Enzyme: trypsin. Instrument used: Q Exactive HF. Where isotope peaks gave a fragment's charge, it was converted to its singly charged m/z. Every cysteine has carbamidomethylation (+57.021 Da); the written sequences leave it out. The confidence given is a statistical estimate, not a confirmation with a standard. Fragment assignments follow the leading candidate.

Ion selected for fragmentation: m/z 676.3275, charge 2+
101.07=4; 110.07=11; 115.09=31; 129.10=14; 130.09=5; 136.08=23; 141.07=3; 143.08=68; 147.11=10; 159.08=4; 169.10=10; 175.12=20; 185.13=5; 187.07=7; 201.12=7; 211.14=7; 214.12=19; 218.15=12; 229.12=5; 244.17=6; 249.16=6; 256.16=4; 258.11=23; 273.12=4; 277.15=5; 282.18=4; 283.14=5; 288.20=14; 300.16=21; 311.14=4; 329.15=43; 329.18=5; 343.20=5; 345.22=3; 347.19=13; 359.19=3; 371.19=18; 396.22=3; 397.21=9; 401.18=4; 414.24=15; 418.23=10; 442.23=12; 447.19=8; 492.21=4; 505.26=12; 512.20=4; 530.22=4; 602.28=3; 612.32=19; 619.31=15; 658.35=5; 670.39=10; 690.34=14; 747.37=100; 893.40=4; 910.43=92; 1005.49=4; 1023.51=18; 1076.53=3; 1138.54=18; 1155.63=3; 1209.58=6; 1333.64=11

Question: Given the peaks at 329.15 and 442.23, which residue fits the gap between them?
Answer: That is a gap of 113.08, so it matches leucine or isoleucine (L/I) (residue mass 113.08).

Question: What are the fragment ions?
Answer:
y1	147.11
y2	218.15
y3	347.19
y4	418.23
y5	505.26
y6	619.31
y7	690.34
y8	747.37
y9	910.43
y10	1023.51
y11	1138.54
y12	1209.58
b2	143.08
b3	214.12
b4	329.15
b5	442.23
y1-H2O	129.10
y1-NH3	130.09
y2-NH3	201.12
y3-H2O	329.18
y6-NH3	602.28
y9-NH3	893.40
b4-H2O	311.14
a2	115.09
a5	414.24
internal SA-H2O	141.07
internal SA	159.08
internal AD	187.07
internal DL	229.12
internal LY-CO	249.16
internal AAD	258.11
internal ANS	273.12
internal LY	277.15
internal ADL	300.16
internal AADL	371.19
imm. Y	136.08

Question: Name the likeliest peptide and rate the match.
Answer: AAADLYGANSAEAK, 99%

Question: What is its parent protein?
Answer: Neutral metalloproteinase (SRIMR7_42470, A0ABY3ZET9), residues 527 to 540.